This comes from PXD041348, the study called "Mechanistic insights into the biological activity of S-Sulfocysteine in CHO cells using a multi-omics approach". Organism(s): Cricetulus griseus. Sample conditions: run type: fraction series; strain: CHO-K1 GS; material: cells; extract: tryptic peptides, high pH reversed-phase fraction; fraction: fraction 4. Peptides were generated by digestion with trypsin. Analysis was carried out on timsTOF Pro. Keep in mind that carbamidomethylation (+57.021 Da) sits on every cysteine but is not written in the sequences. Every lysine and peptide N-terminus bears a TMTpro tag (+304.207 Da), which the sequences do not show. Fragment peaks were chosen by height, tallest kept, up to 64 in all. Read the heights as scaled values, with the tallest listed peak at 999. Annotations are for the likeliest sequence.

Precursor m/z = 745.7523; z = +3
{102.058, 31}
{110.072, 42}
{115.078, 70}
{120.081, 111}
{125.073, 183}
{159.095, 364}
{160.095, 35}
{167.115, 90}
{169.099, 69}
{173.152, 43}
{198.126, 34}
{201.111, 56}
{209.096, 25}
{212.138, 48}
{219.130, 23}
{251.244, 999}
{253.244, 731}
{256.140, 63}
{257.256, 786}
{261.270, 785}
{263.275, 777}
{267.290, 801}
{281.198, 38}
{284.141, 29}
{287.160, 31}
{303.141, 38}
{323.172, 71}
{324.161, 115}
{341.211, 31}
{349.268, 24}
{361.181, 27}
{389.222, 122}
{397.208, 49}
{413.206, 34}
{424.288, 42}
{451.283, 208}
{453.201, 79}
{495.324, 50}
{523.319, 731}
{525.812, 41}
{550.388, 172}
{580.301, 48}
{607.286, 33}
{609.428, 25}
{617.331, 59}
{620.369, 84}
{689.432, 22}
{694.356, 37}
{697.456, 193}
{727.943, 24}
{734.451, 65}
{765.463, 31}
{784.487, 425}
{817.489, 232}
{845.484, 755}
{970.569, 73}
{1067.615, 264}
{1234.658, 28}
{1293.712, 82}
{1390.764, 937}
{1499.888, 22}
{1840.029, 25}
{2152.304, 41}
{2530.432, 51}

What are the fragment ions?
| m/z | ion |
|---|---|
| 550.388 | y2+ +VK |
| 697.456 | y3+ +F |
| 784.487 | y4+ +S |
| 970.569 | y5+ +W |
| 1067.615 | y6+ +P |
| 1293.712 | y8+ +PE |
| 1390.764 | y9+ +P |
| 523.319 | b2+ +FA |
| 620.369 | b3+ +P |
| 845.484 | b5+ +PQ |
| 424.288 | a1+ |
| 495.324 | a2+ |
| 817.489 | a5+ |
| 323.172 | internal-PPQ |
| 607.286 | internal-PPEPW |
| 120.081 | Imm-F |

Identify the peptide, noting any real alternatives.
FAPPQPPEPWSFVK
Estimated confidence: very high